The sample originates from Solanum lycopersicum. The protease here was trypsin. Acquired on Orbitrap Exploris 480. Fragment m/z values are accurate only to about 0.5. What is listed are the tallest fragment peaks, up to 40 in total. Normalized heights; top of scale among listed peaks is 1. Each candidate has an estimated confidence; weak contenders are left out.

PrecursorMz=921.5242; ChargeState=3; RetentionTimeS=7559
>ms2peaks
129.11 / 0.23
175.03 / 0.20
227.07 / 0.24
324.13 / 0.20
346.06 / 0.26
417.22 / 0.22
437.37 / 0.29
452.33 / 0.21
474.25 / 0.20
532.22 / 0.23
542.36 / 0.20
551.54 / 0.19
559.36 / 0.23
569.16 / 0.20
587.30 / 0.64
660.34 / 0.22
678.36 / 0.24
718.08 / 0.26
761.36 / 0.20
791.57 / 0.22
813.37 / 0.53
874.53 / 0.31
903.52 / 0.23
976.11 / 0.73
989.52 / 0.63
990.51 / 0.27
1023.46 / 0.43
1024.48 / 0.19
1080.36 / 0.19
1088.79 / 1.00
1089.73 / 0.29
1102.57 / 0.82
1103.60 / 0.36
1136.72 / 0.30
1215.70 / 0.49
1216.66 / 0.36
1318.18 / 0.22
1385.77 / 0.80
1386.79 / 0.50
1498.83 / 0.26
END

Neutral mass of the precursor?
In daltons, 2761.551, from (m/z − 1.00728) × 3.

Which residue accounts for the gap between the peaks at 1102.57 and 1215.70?
It works out to 113.13, which fits leucine or isoleucine (L/I) (residue mass 113.08).

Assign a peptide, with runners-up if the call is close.
- KTEDIPEPLIQLGLLLDLTKDIER	0.99

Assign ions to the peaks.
{"y1": 175.03, "y3": 417.22, "y4": 532.22, "y5": 660.34, "y6": 761.36, "y7": 874.53, "y8": 989.52, "y9": 1102.57, "y10": 1215.70, "y12": 1385.77, "y13": 1498.83, "y19²⁺": 1088.79, "y23²⁺": 1318.18, "b4": 474.25, "b5": 587.30, "b7": 813.37, "b9": 1023.46, "b13²⁺": 718.08, "a5": 559.36, "b10²⁺ or b5-H2O": 569.16, "y8 isotope": 990.51, "b9 isotope": 1024.48, "y9 isotope": 1103.60, "y10 isotope": 1216.66, "y12 isotope": 1386.79}